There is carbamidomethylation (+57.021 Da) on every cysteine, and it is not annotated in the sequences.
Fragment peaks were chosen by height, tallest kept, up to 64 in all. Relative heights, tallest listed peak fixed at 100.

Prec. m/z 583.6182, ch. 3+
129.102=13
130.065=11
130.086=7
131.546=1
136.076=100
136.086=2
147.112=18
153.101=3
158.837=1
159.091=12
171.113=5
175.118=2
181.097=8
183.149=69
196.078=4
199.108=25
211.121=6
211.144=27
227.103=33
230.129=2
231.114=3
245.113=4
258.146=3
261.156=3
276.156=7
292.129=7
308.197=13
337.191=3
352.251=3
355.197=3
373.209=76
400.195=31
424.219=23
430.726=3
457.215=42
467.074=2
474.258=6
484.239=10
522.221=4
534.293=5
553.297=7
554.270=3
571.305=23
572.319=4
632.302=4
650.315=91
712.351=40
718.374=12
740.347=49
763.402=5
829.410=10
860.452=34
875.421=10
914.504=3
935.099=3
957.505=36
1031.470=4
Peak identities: y1 +K = 147.112 | y2 +E = 276.156 | y3 +P = 373.209 | y4 +T = 474.258 | y5 +P = 571.305 | y6 +F = 718.374 | b4 = 400.195 | b5 +G = 457.215 | b6 +P = 554.270 | b7 +W = 740.347 | b9 +YQ = 1031.470 | y1-H2O = 129.102 | y1-NH3 = 130.086 | y2-H2O = 258.146 | y3-H2O = 355.197 | y5-H2O = 553.297 | y7-NH3 = 829.410 | b2-NH3 = 211.121 | a7 = 712.351 | int PT-CO = 171.113 | int PT-H2O = 181.097 | int PT = 199.108 | int PE = 227.103 | int YQ = 292.129 | Imm-Y = 136.076 | Imm-W = 159.091
Candidate peptides:
1. ARGDGPWYQFPTPEK | 0.99
Calculated mass: 1747.8318 Da | Precursor error: +0.5 ppm | Intensity explained: 59% | Source protein: NADH dehydrogenase [ubiquinone] 1 beta subcomplex subunit 5, mitochondrial (Ndufb5, Q9CQH3) | Neutral mass: 1747.833 Da | Order taken from the database: A1-D4, Y8-Q9

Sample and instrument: The sample was sourced from Mus musculus. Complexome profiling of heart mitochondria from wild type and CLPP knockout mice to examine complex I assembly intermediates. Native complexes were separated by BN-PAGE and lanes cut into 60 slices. Recorded for this sample: material: heart mitochondria; extract: digitonin, BN-PAGE gel slices. Digested with trypsin. Spectrometer: Q Exactive. Charge deconvolution was applied to those fragments whose charge was readable.